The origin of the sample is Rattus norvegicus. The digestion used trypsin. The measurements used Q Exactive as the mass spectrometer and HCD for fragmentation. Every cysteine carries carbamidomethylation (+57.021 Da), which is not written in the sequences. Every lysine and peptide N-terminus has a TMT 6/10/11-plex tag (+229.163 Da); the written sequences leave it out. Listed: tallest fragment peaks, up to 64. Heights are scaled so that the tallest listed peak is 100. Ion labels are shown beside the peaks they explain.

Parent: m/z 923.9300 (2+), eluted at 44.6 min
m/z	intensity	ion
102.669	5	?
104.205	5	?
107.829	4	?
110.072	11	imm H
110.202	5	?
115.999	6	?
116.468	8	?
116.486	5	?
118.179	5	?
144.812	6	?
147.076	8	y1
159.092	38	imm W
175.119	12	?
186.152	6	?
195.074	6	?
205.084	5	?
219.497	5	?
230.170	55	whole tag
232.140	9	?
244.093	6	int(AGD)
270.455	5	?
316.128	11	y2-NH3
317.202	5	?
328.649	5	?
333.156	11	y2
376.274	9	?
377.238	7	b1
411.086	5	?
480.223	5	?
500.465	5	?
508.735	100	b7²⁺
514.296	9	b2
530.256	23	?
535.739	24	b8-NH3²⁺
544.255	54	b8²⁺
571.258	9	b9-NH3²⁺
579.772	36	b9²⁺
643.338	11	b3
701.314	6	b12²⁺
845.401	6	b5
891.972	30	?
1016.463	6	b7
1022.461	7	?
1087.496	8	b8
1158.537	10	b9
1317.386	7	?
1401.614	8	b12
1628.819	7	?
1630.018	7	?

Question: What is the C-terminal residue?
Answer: Residue: glutamine (Q).

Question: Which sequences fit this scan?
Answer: FHESDNGAAAGDLWQ
Est. probability: 99%
Other contenders: none close

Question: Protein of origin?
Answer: Protein CASP (A0ABK0LWE7), residues 615 to 629 (shared; other genes: 1).

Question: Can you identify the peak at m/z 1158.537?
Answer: m/z 1158.537, ion b9, the first 9 residues (FHESDNGAA), charge 1+.

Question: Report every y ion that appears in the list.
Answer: y1 and y2.